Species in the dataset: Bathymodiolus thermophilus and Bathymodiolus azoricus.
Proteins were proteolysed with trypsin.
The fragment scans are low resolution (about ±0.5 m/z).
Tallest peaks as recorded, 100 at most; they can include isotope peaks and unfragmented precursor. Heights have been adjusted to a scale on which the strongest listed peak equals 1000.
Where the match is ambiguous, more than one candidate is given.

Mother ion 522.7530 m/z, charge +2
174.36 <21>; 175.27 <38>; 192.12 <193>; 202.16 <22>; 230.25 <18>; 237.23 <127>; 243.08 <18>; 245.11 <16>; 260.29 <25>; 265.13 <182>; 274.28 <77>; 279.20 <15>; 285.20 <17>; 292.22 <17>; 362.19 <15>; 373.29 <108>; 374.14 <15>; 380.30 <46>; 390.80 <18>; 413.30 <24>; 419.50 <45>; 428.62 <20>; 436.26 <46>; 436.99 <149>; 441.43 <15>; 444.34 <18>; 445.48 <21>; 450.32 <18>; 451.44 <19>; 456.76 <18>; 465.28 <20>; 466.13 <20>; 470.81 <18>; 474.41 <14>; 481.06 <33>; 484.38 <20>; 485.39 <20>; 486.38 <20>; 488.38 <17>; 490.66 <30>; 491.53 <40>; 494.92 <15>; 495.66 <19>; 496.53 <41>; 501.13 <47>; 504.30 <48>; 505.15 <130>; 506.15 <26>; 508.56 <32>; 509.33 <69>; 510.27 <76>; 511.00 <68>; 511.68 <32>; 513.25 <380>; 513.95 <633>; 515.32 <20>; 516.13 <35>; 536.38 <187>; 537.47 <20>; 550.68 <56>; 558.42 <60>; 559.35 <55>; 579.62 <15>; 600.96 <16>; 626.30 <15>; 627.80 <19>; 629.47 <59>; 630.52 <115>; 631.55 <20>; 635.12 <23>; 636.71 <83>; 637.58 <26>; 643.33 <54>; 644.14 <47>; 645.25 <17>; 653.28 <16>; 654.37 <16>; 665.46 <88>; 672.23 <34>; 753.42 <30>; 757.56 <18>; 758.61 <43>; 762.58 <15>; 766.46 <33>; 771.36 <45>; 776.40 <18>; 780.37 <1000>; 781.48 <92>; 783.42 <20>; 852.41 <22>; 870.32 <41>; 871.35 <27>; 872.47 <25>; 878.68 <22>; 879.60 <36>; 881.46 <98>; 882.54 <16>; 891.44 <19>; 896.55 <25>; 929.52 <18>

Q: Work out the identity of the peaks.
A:
175.27 y1 +R
274.28 y2 +V
373.29 y3 +V
536.38 y4 +Y
665.46 y5 +E
780.37 y6 +D
881.46 y7 +T
265.13 b2 +YT
380.30 b3 +D
509.33 b4 +E
672.23 b5 +Y
771.36 b6 +V
753.42 b6-H2O
852.41 b7-H2O
237.23 a2
513.95 precursor-H2O^2
374.14 y3 13C
537.47 y4 13C
781.48 y6 13C
882.54 y7 13C

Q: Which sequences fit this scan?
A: YTDEYVVR
Estimated confidence: firm
Not ruled out: none close